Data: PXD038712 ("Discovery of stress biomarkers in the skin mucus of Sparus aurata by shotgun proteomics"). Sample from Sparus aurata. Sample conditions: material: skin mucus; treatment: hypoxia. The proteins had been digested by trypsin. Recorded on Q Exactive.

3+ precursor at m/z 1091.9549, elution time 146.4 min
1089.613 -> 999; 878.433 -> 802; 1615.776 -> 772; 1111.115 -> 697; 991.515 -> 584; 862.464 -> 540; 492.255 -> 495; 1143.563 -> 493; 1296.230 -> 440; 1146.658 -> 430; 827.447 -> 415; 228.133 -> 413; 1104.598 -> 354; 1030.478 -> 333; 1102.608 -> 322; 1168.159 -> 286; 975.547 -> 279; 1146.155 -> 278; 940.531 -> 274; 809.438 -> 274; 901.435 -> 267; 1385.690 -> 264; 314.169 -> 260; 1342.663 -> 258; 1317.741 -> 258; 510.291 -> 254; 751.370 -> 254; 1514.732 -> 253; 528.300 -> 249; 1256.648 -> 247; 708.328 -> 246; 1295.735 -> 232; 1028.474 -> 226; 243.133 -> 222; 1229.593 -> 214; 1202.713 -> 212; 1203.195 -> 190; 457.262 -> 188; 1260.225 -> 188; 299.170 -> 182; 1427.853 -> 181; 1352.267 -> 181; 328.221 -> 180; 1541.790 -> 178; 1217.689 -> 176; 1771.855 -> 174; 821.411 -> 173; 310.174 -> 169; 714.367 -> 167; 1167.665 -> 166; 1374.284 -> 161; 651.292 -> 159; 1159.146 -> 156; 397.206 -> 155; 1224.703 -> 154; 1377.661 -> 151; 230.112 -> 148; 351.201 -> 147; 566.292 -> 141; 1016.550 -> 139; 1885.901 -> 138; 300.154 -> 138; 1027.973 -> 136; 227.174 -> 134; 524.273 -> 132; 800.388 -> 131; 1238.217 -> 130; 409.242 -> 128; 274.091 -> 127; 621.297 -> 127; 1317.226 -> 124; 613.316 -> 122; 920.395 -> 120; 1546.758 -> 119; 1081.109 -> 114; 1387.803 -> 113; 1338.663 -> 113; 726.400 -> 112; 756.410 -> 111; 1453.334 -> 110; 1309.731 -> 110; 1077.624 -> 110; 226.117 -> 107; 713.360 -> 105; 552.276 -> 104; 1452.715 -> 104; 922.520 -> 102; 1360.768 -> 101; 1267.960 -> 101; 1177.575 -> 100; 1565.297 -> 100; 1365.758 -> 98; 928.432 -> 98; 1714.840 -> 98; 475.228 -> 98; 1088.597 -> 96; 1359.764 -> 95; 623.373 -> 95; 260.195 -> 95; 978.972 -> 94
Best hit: TLLEALDAILPPSRPTDKPLR[Deamidated]LPLQDVYK
Estimated probability: 70%
Next best: TLLEALDAILPPSR[Deamidated]PTDKPLRLPLQDVYK - 10%
The fragments leave the site open.
Annotated peaks (top candidate): 310.174: y2, 409.242: y3, 524.273: y4, 862.464: y7, 975.547: y8, 1111.115: y19^2, 1167.665: y20^2, 1317.226: y23^2, 328.221: b3, 457.262: b4, 528.300: b5, 756.410: b7, 827.447: b8, 940.531: b9, 1102.608: y19-NH3^2, 1159.146: y20-NH3^2, 510.291: b5-H2O, 809.438: b8-H2O, 922.520: b9-H2O, 300.154: ALD internal, 314.169: LEA internal, 1168.159: y20^2 iso1